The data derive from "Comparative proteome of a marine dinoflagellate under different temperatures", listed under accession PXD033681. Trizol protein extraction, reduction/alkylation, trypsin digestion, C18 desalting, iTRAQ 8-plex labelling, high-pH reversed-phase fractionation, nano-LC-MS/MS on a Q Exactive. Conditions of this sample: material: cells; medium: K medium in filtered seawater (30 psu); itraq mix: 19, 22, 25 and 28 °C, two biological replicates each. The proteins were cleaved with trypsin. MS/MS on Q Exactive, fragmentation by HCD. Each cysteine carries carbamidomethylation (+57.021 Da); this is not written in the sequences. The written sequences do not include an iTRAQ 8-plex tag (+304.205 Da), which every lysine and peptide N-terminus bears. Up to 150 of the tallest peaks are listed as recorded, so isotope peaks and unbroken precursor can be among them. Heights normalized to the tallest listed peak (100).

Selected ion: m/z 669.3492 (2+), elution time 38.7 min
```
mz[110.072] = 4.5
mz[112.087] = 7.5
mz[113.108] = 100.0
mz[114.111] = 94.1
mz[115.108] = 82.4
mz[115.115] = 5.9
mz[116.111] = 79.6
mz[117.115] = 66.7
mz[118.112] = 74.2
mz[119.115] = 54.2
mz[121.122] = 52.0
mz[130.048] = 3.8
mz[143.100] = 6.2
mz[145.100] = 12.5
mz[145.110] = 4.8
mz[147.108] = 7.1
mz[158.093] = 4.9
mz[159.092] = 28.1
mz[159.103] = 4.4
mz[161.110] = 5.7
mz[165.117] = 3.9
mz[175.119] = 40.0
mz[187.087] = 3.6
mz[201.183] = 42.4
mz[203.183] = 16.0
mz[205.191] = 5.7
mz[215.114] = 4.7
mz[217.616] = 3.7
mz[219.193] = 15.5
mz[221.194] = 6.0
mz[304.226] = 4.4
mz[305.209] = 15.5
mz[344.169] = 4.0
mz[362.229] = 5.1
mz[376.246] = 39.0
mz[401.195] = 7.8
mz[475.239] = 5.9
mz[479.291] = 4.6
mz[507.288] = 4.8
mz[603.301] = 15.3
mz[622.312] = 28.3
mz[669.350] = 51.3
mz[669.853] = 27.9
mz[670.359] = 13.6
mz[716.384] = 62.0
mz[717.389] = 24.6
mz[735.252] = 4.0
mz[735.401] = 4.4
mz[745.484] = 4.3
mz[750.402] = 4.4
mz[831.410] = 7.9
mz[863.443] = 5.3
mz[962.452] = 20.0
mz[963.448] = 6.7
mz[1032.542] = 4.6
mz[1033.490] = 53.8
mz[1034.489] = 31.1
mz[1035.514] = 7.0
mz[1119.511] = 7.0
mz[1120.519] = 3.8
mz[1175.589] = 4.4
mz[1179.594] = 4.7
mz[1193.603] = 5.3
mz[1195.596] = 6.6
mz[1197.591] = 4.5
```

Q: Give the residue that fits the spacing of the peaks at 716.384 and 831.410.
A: gap=115.026; residue=aspartate (D); residue mass=115.027

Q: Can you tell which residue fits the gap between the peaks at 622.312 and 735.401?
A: Observed difference: 113.089. Matching residue: leucine or isoleucine (L/I). Residue mass: 113.084.

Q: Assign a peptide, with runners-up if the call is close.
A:
* AMDIGAGWGR: 99%

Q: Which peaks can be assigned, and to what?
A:
113.11	tag reporter
114.11	tag reporter
115.11	tag reporter
116.11	tag reporter
118.11	tag reporter
117.12	tag reporter
716.38	y7
119.12	tag reporter
121.12	tag reporter
669.35	prec^2
175.12	y1
376.25	b1
622.31	b3
159.09	imm. W
669.85	prec^2 iso1
717.39	y7 iso1
962.45	y9
603.30	y6
670.36	prec^2 iso2
831.41	y8
401.20	y3-17
112.09	imm. R-17
963.45	y9 iso1
115.12	tag reporter
475.24	y4
863.44	b6
158.09	y1-17
507.29	b2
215.11	y2-17
479.29	a2
735.40	b4

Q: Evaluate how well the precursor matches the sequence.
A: The theoretical value, m/z 669.3505, yields a relative error of -2.0 ppm.

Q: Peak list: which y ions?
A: y1, y4, y6, y7, y8 and y9.